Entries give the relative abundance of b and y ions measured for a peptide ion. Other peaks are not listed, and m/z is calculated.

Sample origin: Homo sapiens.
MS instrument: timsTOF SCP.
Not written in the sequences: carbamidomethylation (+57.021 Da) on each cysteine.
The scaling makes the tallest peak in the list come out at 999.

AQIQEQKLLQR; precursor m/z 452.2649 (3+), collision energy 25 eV
303.178 : 872 "y(2)",
416.262 : 481 "y(3)",
441.246 : 363 "b(4)",
457.775 : 999 "y(7)²⁺",
521.804 : 281 "y(8)²⁺",
529.346 : 354 "y(4)",
578.346 : 463 "y(9)²⁺",
642.375 : 518 "y(10)²⁺",
657.441 : 82 "y(5)",
698.347 : 309 "b(6)",
785.499 : 200 "y(6)",
914.542 : 500 "y(7)"

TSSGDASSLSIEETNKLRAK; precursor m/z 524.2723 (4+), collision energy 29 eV
415.764 : 979 "y(7)²⁺",
448.167 : 504 "b(5)",
487.335 : 97 "y(4)",
519.205 : 553 "b(6)",
544.807 : 999 "y(9)²⁺",
601.349 : 727 "y(10)²⁺",
615.430 : 475 "y(5)",
644.865 : 640 "y(11)²⁺",
701.407 : 97 "y(12)²⁺",
729.473 : 611 "y(6)",
788.439 : 446 "y(14)²⁺",
830.521 : 330 "y(7)",
959.563 : 427 "y(8)"

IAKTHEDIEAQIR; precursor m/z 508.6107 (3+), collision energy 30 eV
398.203 : 608 "b(7)²⁺",
414.271 : 338 "b(4)",
416.262 : 466 "y(3)",
487.251 : 338 "y(8)²⁺",
487.299 : 639 "y(4)",
555.781 : 158 "y(9)²⁺",
606.304 : 548 "y(10)²⁺",
616.341 : 789 "y(5)",
670.352 : 443 "y(11)²⁺",
705.870 : 999 "y(12)²⁺",
729.425 : 421 "y(6)",
795.400 : 188 "b(7)",
844.452 : 436 "y(7)",
973.495 : 188 "y(8)",
1110.554 : 353 "y(9)"

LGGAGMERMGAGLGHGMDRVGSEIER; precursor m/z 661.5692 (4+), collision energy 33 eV
228.134 : 316 "b(3)",
356.193 : 427 "b(5)",
473.259 : 589 "y(8)²⁺",
546.288 : 546 "y(4)",
601.294 : 461 "b(13)²⁺",
624.804 : 837 "y(11)²⁺",
629.805 : 529 "b(14)²⁺",
633.320 : 470 "y(5)",
690.342 : 999 "y(6)",
693.333 : 512 "y(12)²⁺",
698.335 : 333 "b(15)²⁺",
721.844 : 580 "y(13)²⁺",
726.845 : 435 "b(16)²⁺",
778.386 : 196 "y(14)²⁺",
789.410 : 213 "y(7)",
945.511 : 717 "y(8)"

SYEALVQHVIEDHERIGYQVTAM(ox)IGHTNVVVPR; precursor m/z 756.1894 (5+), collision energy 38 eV
380.145 : 207 "b(3)",
451.182 : 299 "b(4)",
461.267 : 792 "y(8)²⁺",
470.309 : 999 "y(4)",
546.320 : 815 "y(10)²⁺",
569.377 : 390 "y(5)",
619.837 : 379 "y(11)²⁺",
683.420 : 517 "y(6)",
705.880 : 827 "y(13)²⁺",
755.414 : 528 "y(14)²⁺",
784.468 : 230 "y(7)",
978.548 : 678 "y(9)"

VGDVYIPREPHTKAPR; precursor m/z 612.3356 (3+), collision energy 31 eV
272.124 : 527 "b(3)",
343.209 : 536 "y(3)",
371.193 : 318 "b(4)",
403.735 : 527 "y(7)²⁺",
471.304 : 454 "y(4)",
534.256 : 436 "b(5)",
563.798 : 309 "b(10)²⁺",
594.833 : 490 "y(10)²⁺",
647.340 : 999 "b(6)",
651.375 : 745 "y(11)²⁺",
709.410 : 726 "y(6)",
732.907 : 699 "y(12)²⁺",
782.441 : 409 "y(13)²⁺",
839.955 : 708 "y(14)²⁺",
868.466 : 581 "y(15)²⁺",
900.494 : 245 "b(8)",
935.506 : 263 "y(8)"

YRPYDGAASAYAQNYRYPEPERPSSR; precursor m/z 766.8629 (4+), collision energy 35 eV
320.172 : 408 "b(2)",
376.672 : 654 "b(6)²⁺",
412.190 : 57 "b(7)²⁺",
414.720 : 999 "y(7)²⁺",
446.236 : 314 "y(4)",
479.241 : 408 "y(8)²⁺",
526.743 : 452 "b(10)²⁺",
695.315 : 251 "b(5)",
752.336 : 82 "b(6)",
768.881 : 57 "y(12)²⁺",
823.373 : 132 "b(7)",
828.432 : 201 "y(7)",
894.410 : 415 "b(8)"

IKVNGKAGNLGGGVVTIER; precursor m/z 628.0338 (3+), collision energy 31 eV
242.186 : 478 "b(2)",
304.162 : 673 "y(2)",
341.255 : 402 "b(3)",
356.229 : 717 "b(7)²⁺",
417.246 : 565 "y(3)",
441.761 : 825 "b(9)²⁺",
455.298 : 717 "b(4)",
498.303 : 456 "b(10)²⁺",
518.293 : 521 "y(4)",
526.814 : 695 "b(11)²⁺",
583.836 : 478 "b(13)²⁺",
617.362 : 206 "y(5)",
633.370 : 782 "b(14)²⁺",
640.414 : 456 "b(6)",
682.904 : 640 "b(15)²⁺",
714.402 : 532 "y(15)²⁺",
716.430 : 413 "y(6)",
771.423 : 858 "y(16)²⁺",
773.452 : 489 "y(7)",
820.958 : 510 "y(17)²⁺",
830.473 : 793 "y(8)",
882.516 : 261 "b(9)",
887.495 : 999 "y(9)",
1000.579 : 489 "y(10)",
1052.621 : 369 "b(11)",
1114.621 : 228 "y(11)",
1242.680 : 293 "y(13)"

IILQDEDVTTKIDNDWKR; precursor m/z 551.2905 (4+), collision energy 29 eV
227.175 : 469 "b(2)",
340.259 : 442 "b(3)",
359.685 : 530 "y(5)²⁺",
417.199 : 416 "y(6)²⁺",
473.741 : 398 "y(7)²⁺",
489.293 : 557 "y(3)",
537.788 : 690 "y(8)²⁺",
604.320 : 97 "y(4)",
638.836 : 548 "y(10)²⁺",
685.382 : 610 "b(12)²⁺",
688.370 : 999 "y(11)²⁺",
712.388 : 310 "b(6)",
718.363 : 212 "y(5)",
745.884 : 336 "y(12)²⁺",
810.405 : 583 "y(13)²⁺",
827.415 : 310 "b(7)",
833.390 : 274 "y(6)",
867.918 : 416 "y(14)²⁺",
931.948 : 504 "y(15)²⁺",
946.474 : 416 "y(7)",
1175.617 : 186 "y(9)",
1276.664 : 752 "y(10)"

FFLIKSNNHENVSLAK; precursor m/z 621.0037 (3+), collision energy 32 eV
295.144 : 999 "b(2)",
331.234 : 285 "y(3)",
408.228 : 487 "b(3)",
418.266 : 470 "y(4)",
449.243 : 76 "y(8)²⁺",
517.334 : 201 "y(5)",
606.802 : 949 "y(11)²⁺",
615.817 : 688 "b(10)²⁺",
631.377 : 218 "y(6)",
670.849 : 932 "y(12)²⁺",
672.838 : 554 "b(11)²⁺",
722.373 : 697 "b(12)²⁺",
727.392 : 613 "y(13)²⁺",
736.439 : 437 "b(6)",
760.420 : 378 "y(7)",
765.889 : 562 "b(13)²⁺",
783.934 : 604 "y(14)²⁺",
857.468 : 437 "y(15)²⁺",
857.949 : 428 "b(15)²⁺",
897.479 : 613 "y(8)",
964.525 : 319 "b(8)",
1011.522 : 92 "y(9)",
1212.597 : 243 "y(11)"

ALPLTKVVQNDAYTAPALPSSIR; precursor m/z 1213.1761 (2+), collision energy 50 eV
282.181 : 681 "b(3)",
496.313 : 329 "b(5)",
559.320 : 636 "y(5)",
624.408 : 659 "b(6)",
672.404 : 715 "y(6)",
723.476 : 999 "b(7)",
743.441 : 465 "y(7)",
822.545 : 954 "b(8)",
840.494 : 500 "y(8)",
911.531 : 386 "y(9)",
950.603 : 227 "b(9)",
1012.579 : 681 "y(10)",
1064.646 : 318 "b(10)"